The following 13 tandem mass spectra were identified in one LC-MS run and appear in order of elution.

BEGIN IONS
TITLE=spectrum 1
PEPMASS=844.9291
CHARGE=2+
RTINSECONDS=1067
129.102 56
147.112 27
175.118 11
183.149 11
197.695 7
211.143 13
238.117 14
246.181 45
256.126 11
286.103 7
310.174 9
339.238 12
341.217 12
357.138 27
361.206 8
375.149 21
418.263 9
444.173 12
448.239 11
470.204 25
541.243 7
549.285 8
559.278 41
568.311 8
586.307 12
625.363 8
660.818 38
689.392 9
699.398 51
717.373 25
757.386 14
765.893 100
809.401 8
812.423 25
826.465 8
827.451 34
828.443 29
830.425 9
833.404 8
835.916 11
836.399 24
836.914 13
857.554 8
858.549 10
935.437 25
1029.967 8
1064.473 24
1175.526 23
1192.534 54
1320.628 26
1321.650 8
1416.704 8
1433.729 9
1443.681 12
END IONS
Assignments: 129.102: y1-H2O, 147.112: y1, 183.149: internal PI-CO, 211.143: internal PI, 238.117: b3-H2O, 246.181: y2, 256.126: b3, 339.238: internal PIK, 361.206: y3, 375.149: internal ATSD, 448.239: y4, 549.285: y5, 625.363: b6, 660.818: y12++, 717.373: y13++, 757.386: y14-NH3++, 765.893: y14++, 809.401: y15++, 835.916: precursor-H2O++, 836.399: precursor-NH3++, 935.437: y9, 1064.473: y10, 1175.526: y11-NH3, 1192.534: y11, 1320.628: y12, 1416.704: y13-NH3, 1433.729: y13, 1443.681: b14
Proposed peptide: ASPIKQESNNATSDVK, almost certain

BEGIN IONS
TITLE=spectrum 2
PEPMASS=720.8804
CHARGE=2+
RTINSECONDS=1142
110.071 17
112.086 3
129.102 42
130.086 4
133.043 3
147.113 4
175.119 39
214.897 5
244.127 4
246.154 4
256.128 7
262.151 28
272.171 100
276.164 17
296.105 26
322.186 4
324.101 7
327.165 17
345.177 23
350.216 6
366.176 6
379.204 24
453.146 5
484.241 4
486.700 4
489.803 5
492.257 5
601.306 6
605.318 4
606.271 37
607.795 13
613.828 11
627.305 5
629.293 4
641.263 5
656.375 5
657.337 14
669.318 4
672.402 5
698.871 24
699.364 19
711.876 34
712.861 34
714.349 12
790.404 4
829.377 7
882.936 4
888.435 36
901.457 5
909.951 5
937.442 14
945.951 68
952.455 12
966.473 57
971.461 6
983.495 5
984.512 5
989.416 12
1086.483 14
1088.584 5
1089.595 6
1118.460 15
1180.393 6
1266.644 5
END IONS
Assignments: 112.086: immonium R-NH3, 175.119: y1, 246.154: y2, 256.128: b3-H2O, 327.165: b4-H2O, 345.177: b4, 379.204: y7++, 492.257: y9++, 601.306: y6, 711.876: precursor-H2O++, 966.473: y9-NH3, 983.495: y9, 1266.644: b13
Proposed peptide: ATTALPERGPSNAR, highly likely

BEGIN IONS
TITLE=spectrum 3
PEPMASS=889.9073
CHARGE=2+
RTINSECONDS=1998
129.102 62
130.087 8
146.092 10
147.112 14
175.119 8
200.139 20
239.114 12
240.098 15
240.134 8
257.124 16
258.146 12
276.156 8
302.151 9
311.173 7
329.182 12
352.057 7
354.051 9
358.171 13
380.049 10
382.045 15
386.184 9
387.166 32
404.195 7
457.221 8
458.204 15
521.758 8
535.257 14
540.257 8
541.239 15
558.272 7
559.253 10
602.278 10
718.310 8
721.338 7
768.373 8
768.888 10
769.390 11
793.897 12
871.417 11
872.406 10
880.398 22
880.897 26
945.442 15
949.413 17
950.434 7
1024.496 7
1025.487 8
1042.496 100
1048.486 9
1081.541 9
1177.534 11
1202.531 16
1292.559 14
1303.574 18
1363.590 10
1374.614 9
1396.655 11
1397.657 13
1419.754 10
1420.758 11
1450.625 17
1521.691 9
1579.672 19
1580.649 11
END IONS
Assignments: 129.102: y1-H2O, 130.087: y1-NH3, 147.112: y1, 200.139: b2, 258.146: y2-H2O, 276.156: y2, 311.173: b3-H2O, 329.182: b3, 535.257: y4, 602.278: b6, 721.338: y5, 880.897: precursor-H2O++, 949.413: y7, 1048.486: y8, 1177.534: y9, 1292.559: y10, 1363.590: y11, 1450.625: y12, 1579.672: y13
Proposed peptide: AKESADEVNNWC[+57.0215]VEK, almost certain
Looks chimeric with: QQFATC[+57.0215]PPANEQMQK [z=2] - 257.124: b2, 404.195: b3, 945.442: y8, 1042.496: y9, 1202.531: y10, 1303.574: y11, 1374.614: y12, 1521.691: y13

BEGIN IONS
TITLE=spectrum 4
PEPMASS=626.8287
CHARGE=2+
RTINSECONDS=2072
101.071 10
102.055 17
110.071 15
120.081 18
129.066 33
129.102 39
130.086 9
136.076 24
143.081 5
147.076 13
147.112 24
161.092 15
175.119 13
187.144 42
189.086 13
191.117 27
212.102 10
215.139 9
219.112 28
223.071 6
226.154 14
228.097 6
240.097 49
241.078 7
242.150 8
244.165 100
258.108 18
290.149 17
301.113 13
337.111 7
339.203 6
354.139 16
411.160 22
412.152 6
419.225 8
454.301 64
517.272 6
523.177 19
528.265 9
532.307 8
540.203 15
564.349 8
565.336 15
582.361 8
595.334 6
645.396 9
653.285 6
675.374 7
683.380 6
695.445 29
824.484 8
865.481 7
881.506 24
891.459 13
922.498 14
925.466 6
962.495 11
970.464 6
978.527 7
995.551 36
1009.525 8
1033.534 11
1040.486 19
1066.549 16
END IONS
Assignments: 101.071: immonium Q, 102.055: a1, 129.102: y1-H2O, 130.086: y1-NH3, 147.112: y1, 226.154: y2-H2O, 240.097: b2-H2O, 242.150: internal LQ, 244.165: y2, 258.108: b2, 301.113: internal NGE, 339.203: internal LQP, 354.139: b3-H2O, 411.160: b4-H2O, 454.301: y4, 540.203: b5-H2O, 565.336: y5-NH3, 582.361: y5, 653.285: b6-H2O, 695.445: y6, 824.484: y7, 881.506: y8, 978.527: y9-NH3, 995.551: y9
Proposed peptide: EQNGELQPLPK, almost certain
Looks chimeric with: TSGSGGYLLNGTK [z=2] - 189.086: b2, 419.225: y4, 532.307: y5, 645.396: y6, 865.481: y8, 922.498: y9, 1009.525: y10, 1066.549: y11

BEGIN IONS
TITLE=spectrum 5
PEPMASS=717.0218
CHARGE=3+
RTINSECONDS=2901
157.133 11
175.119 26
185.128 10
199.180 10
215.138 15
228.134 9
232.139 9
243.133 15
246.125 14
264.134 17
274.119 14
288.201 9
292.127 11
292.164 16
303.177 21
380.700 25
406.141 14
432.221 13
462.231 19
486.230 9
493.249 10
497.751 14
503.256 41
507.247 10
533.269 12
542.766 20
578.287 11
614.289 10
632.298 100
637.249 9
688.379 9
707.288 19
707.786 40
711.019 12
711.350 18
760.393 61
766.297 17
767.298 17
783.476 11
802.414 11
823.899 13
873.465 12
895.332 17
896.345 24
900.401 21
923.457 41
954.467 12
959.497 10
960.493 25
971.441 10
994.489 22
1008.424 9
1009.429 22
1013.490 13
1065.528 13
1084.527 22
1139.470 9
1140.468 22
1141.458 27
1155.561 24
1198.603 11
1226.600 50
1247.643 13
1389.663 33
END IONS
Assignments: 157.133: internal LA-CO, 175.119: y1, 185.128: internal LA, 215.138: a2, 232.139: y2, 243.133: b2, 292.164: internal YK, 303.177: y3, 380.700: y7++, 432.221: y4, 462.231: y8++, 486.230: y5-NH3, 497.751: y9++, 503.256: y5, 507.247: b8++, 533.269: y10++, 542.766: b9++, 578.287: b10++, 614.289: y6-H2O, 632.298: y6, 711.019: precursor-H2O+++, 711.350: precursor-NH3+++, 760.393: y7, 823.899: b14++, 900.401: b7, 923.457: y8, 994.489: y9, 1013.490: b8, 1065.528: y10, 1084.527: b9, 1155.561: b10, 1198.603: a11, 1226.600: b11, 1389.663: b12
Proposed peptide: LENEREELAAAYKEAEAGR, almost certain

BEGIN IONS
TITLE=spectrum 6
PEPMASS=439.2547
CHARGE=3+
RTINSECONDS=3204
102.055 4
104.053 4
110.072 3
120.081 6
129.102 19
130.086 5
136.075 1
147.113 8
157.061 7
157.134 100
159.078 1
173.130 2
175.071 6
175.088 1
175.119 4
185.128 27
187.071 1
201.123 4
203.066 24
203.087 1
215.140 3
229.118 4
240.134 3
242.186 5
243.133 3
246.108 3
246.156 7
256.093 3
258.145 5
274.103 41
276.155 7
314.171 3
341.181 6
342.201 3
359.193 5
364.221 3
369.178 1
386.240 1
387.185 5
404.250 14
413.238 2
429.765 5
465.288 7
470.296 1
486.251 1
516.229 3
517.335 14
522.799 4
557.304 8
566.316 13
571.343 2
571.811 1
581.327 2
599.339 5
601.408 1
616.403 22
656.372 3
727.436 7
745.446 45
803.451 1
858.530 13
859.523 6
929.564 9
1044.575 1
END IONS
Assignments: 102.055: immonium E, 129.102: y1-H2O, 130.086: y1-NH3, 147.113: y1, 157.134: a2, 159.078: internal DA-CO, 173.130: internal LS-CO, 175.071: internal SD-CO, 185.128: b2, 187.071: internal DA, 201.123: internal LS, 203.066: internal SD, 215.140: internal IE-CO, 229.118: internal EV, 242.186: internal IK, 243.133: internal IE, 256.093: internal SDA-H2O, 258.145: y2-H2O, 274.103: internal SDA, 276.155: y2, 314.171: internal AIE, 342.201: internal IEV, 359.193: a4, 364.221: y6-H2O++, 369.178: b4-H2O, 386.240: y3-H2O, 387.185: b4, 404.250: y3, 413.238: internal AIEV, 429.765: y7++, 465.288: y8++, 470.296: internal EVIK, 517.335: y4, 522.799: y9++, 566.316: y10++, 616.403: y5, 727.436: y6-H2O, 745.446: y6, 858.530: y7, 929.564: y8
Proposed peptide: ALSDAIEVIKEK, almost certain

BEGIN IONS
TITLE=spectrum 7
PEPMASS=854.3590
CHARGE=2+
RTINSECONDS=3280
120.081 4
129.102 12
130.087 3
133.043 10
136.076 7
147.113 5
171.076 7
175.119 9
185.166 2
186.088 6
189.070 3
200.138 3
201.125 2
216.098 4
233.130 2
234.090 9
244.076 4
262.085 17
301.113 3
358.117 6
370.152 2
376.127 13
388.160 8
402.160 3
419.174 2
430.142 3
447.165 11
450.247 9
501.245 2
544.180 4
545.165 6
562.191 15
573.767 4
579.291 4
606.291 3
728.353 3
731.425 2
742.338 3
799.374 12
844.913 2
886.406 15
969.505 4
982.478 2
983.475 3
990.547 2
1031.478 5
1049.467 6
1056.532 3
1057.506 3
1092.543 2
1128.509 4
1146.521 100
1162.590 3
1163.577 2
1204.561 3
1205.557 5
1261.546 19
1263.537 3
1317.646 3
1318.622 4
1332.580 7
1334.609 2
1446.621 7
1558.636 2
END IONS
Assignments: 120.081: immonium F, 133.043: a1, 136.076: immonium Y, 175.119: y1, 186.088: internal NA, 216.098: internal TN, 234.090: a2, 244.076: b2-H2O, 262.085: b2, 301.113: internal NAD, 358.117: b3-H2O, 376.127: b3, 402.160: internal TNAD, 430.142: b4-NH3, 447.165: b4, 450.247: y4, 544.180: b5-H2O, 545.165: b5-NH3, 562.191: b5, 573.767: y10++, 579.291: y5, 799.374: y7, 886.406: y8, 1049.467: y9, 1128.509: y10-H2O, 1146.521: y10, 1261.546: y11, 1332.580: y12, 1446.621: y13
Proposed peptide: C[+57.0215]TNADPYSGYEGAFR, almost certain

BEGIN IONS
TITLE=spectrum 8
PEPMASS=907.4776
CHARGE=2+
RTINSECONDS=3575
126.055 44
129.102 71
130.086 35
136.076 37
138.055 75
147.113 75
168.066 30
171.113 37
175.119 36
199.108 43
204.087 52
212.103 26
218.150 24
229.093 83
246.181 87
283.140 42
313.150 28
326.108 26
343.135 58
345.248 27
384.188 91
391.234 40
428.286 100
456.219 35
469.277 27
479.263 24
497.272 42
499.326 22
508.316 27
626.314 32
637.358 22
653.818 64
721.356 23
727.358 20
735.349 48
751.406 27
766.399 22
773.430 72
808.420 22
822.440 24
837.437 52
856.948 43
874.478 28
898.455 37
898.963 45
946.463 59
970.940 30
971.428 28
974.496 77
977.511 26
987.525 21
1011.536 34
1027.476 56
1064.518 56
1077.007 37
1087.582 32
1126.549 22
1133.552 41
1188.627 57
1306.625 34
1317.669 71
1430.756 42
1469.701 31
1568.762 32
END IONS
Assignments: 129.102: y1-H2O, 130.086: y1-NH3, 136.076: immonium Y, 147.113: y1, 171.113: a2, 199.108: b2, 212.103: internal PN, 246.181: y2, 283.140: internal PNA, 313.150: b3, 345.248: y3, 384.188: b4, 469.277: a5, 479.263: b5-H2O, 497.272: b5, 508.316: y4, 626.314: b6, 637.358: y5, 653.818: b12++, 727.358: b7, 735.349: b13++, 751.406: y13++, 766.399: y6, 808.420: y14++, 822.440: b8-H2O, 837.437: y7, 856.948: y15++, 898.963: precursor-NH3++, 974.496: y8, 977.511: b9, 1087.582: y9, 1188.627: y10, 1306.625: b12, 1317.669: y11, 1430.756: y12, 1469.701: b13, 1568.762: b14
Proposed peptide: TPNALETLHAEEYVVK, highly likely
Looks chimeric with: NNNILVLC[+57.0215]ETYNFDHTPTASNKR [z=3] - 175.119: y1, 229.093: b2, 343.135: b3, 456.219: b4, 773.430: y7, 874.478: y8, 1011.536: y9

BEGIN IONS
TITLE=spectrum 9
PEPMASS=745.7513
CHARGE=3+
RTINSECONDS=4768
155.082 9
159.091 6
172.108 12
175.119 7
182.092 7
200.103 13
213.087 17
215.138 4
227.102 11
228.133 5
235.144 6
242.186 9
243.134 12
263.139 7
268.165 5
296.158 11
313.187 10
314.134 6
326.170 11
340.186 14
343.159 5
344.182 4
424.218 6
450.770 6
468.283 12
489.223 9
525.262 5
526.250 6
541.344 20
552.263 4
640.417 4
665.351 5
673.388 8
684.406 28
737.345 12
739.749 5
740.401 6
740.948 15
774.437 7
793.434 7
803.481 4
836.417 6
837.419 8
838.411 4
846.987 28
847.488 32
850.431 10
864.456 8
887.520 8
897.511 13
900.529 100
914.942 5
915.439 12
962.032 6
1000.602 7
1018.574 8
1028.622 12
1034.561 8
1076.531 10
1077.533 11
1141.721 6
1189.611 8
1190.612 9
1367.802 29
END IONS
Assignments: 155.082: internal PG, 172.108: a2, 175.119: y1, 182.092: b2-H2O, 200.103: b2, 213.087: internal PD, 215.138: internal LE-CO, 227.102: internal PE, 235.144: internal YV-CO, 242.186: internal LK, 243.134: internal LE, 263.139: internal YV, 296.158: b3-NH3, 313.187: b3, 314.134: internal TPD, 326.170: internal PDI, 340.186: internal IPE, 344.182: internal LET, 424.218: b4-H2O, 450.770: y8++, 468.283: internal PELK, 525.262: b5-H2O, 526.250: b5-NH3, 541.344: y5, 552.263: internal PDIPE, 640.417: y6, 665.351: internal PDIPEL, 684.406: y12++, 737.345: b7-H2O, 739.749: precursor-H2O+++, 740.948: y13++, 803.481: y7, 846.987: y15++, 847.488: y15++ iso1, 850.431: b8-H2O, 897.511: y16++, 900.529: y8, 962.032: y17++, 1018.574: y18++, 1028.622: y9, 1076.531: b10-H2O, 1077.533: b10-H2O iso1, 1189.611: b11-H2O, 1190.612: b11-H2O iso1, 1367.802: y12
Proposed peptide: QALETPDIPELKPYVPGVIR, almost certain

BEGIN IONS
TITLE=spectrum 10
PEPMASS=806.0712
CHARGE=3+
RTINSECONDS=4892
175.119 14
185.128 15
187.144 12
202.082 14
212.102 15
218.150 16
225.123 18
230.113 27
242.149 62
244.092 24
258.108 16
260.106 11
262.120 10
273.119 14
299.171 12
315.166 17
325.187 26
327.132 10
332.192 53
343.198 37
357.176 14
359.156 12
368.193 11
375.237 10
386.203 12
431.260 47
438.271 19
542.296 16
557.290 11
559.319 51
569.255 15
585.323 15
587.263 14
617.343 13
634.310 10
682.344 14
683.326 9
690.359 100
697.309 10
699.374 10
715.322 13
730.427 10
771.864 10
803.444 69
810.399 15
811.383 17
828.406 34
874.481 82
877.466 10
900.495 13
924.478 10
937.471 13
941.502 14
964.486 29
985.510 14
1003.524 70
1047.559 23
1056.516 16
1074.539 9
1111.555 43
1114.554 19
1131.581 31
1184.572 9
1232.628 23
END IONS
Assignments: 185.128: internal AL, 212.102: internal QT-H2O, 218.150: y2, 225.123: b2-NH3, 230.113: internal QT, 242.149: b2, 244.092: internal EN, 258.108: internal QE, 260.106: internal MQ, 315.166: y3-NH3, 325.187: b3-H2O, 332.192: y3, 343.198: b3, 357.176: internal IEN, 359.156: internal TQE, 431.260: y4, 438.271: b4-H2O, 542.296: y5-NH3, 557.290: y10-H2O++, 559.319: y5, 585.323: b5, 682.344: b6-NH3, 690.359: y6, 803.444: y7, 810.399: b7-H2O, 811.383: b7-NH3, 828.406: b7, 874.481: y8, 985.510: y9-H2O, 1003.524: y9, 1056.516: b9, 1114.554: y10-NH3, 1131.581: y10, 1184.572: b10, 1232.628: y11
Proposed peptide: IQTIENELDQTQEALMQVNAK, almost certain

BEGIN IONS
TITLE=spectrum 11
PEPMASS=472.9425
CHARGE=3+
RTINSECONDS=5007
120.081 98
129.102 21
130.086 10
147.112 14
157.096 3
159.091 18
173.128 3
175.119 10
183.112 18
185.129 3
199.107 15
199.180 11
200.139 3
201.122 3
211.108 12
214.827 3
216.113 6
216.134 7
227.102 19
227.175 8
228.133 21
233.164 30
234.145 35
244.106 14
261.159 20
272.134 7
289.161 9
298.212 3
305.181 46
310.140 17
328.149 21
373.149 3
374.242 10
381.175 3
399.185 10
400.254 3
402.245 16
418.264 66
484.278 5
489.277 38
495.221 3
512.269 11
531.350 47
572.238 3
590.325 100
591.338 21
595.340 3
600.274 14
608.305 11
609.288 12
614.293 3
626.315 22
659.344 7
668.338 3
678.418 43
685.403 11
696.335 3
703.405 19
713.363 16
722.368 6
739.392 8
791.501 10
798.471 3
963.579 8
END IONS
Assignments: 120.081: immonium F, 129.102: y1-H2O, 130.086: y1-NH3, 147.112: y1, 185.129: internal AL, 199.107: internal PE-CO, 199.180: internal II-CO, 200.139: a2, 201.122: y4-NH3++, 211.108: b2-NH3, 216.134: y2-H2O, 227.102: internal PE, 227.175: internal II, 228.133: b2, 233.164: internal LF-CO, 234.145: y2, 261.159: internal LF, 298.212: internal IIA, 305.181: y3, 310.140: internal PET-H2O, 328.149: internal PET, 374.242: internal LFI, 399.185: internal PETA, 400.254: y4-H2O, 418.264: y4, 512.269: internal PETAL, 531.350: y5, 595.340: y11++, 608.305: b6-H2O, 609.288: b6-NH3, 626.315: b6, 678.418: y6, 722.368: b7-NH3, 739.392: b7, 791.501: y7, 963.579: y9
Proposed peptide: LNPETALFIIASK, almost certain
Looks chimeric with: VGWEQLLTSINR [z=3] - 157.096: b2, 175.119: y1, 289.161: y2, 402.245: y3, 489.277: y4, 590.325: y5, 600.274: b5, 703.405: y6, 713.363: b6

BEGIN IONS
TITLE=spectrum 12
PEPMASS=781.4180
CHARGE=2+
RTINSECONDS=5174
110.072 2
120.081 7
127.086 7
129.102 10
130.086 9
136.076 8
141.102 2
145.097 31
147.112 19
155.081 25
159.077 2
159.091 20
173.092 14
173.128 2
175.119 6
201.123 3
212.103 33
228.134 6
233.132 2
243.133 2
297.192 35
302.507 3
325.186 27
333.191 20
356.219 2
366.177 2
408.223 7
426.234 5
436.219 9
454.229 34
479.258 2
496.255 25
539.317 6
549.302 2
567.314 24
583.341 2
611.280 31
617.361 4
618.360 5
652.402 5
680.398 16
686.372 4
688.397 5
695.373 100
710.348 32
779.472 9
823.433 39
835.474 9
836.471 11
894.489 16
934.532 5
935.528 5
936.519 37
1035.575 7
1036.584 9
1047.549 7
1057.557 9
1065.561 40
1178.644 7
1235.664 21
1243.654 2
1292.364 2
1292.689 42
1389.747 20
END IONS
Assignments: 129.102: y1-H2O, 130.086: y1-NH3, 136.076: immonium Y, 145.097: a2, 147.112: y1, 155.081: b2-H2O, 159.091: immonium W, 173.092: b2, 212.103: internal PGG, 243.133: internal LE, 325.186: internal PGGL, 333.191: y2, 356.219: internal LEL, 366.177: b5-H2O, 454.229: internal PGGLE, 479.258: b6-H2O, 496.255: y3, 567.314: internal PGGLEL, 611.280: y4, 686.372: y12-H2O++, 695.373: y12++, 710.348: y5, 823.433: y6, 936.519: y7, 1047.549: y8-H2O, 1065.561: y8, 1178.644: y9, 1235.664: y10, 1292.689: y11, 1389.747: y12
Proposed peptide: TAPGGLELLVDYWK, almost certain
Looks chimeric with: VQDDEVGDGTTSVTVFASELLR [z=3] - 175.119: y1, 228.134: b2, 617.361: y5, 688.397: y6, 934.532: y8, 1035.575: y9

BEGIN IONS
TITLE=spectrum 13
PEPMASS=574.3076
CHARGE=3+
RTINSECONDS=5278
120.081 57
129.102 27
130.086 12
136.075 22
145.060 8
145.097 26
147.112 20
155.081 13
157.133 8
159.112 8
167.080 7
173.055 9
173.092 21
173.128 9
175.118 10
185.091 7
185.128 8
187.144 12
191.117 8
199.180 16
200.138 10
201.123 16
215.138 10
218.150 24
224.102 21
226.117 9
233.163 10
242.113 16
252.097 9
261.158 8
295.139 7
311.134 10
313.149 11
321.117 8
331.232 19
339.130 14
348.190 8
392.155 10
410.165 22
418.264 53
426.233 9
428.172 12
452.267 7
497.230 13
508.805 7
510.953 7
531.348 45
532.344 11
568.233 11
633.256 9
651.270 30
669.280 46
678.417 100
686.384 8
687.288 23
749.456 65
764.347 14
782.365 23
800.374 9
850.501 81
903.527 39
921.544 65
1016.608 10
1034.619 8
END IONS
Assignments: 120.081: immonium F, 129.102: y1-H2O, 130.086: y1-NH3, 145.060: a2, 145.097: internal AT-CO, 147.112: y1, 155.081: internal GP, 157.133: internal IA-CO, 167.080: internal PS-H2O, 173.055: b2, 173.092: internal AT, 185.091: internal PS, 185.128: internal IA, 187.144: internal TI-CO, 200.138: y2-H2O, 201.123: y2-NH3, 215.138: internal TI, 218.150: y2, 233.163: internal FL-CO, 242.113: a3, 252.097: b3-H2O, 261.158: internal FL, 313.149: internal GPSA, 331.232: y3, 339.130: b4-H2O, 348.190: internal FLS, 410.165: b5-H2O, 418.264: y4, 428.172: b5, 452.267: y9-H2O++, 508.805: y10-H2O++, 531.348: y5, 568.233: b7-H2O, 669.280: b8-H2O, 678.417: y6, 687.288: b8, 749.456: y7, 782.365: b9-H2O, 800.374: b9, 850.501: y8, 903.527: y9-H2O, 921.544: y9, 1016.608: y10-H2O, 1034.619: y10
Proposed peptide: DGPSAGTTIATAFLSLAK, almost certain

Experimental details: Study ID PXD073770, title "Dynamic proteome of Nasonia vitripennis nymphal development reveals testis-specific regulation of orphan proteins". Source organism: Nasonia vitripennis. The digest was prepared with trypsin. The instrument in this experiment was Q Exactive HF.